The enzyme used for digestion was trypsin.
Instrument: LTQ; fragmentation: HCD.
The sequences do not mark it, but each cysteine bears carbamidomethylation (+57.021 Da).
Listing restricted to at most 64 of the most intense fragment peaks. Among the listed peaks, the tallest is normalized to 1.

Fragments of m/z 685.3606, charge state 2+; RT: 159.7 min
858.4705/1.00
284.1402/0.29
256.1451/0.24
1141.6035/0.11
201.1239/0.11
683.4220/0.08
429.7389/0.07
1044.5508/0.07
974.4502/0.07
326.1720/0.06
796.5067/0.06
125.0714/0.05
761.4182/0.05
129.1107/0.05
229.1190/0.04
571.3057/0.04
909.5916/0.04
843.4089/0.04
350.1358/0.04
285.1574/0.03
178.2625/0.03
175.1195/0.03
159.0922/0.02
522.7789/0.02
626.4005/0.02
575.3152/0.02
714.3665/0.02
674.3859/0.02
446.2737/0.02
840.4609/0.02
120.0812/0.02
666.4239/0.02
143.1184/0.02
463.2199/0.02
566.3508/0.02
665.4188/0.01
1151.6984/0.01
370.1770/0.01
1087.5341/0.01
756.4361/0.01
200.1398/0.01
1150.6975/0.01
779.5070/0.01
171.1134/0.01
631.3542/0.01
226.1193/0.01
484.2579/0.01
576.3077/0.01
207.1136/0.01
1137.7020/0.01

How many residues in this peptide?
Residues: 12.

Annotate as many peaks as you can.
143.12 (int LG-CO) | 159.09 (W immonium) | 171.11 (int LG) | 175.12 (y1) | 201.12 (a2) | 229.12 (b2) | 256.15 (int PW-CO) | 284.14 (int PW) | 326.17 (b3) | 429.74 (y8 2+) | 446.27 (y4) | 522.78 (y9 2+) | 571.31 (y10 2+) | 575.32 (y5) | 674.39 (y6) | 761.42 (y7) | 840.46 (y8-H2O) | 858.47 (y8) | 1044.55 (y9) | 1141.60 (y10)

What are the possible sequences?
- DLPWPSVETLGR (confidence 99%)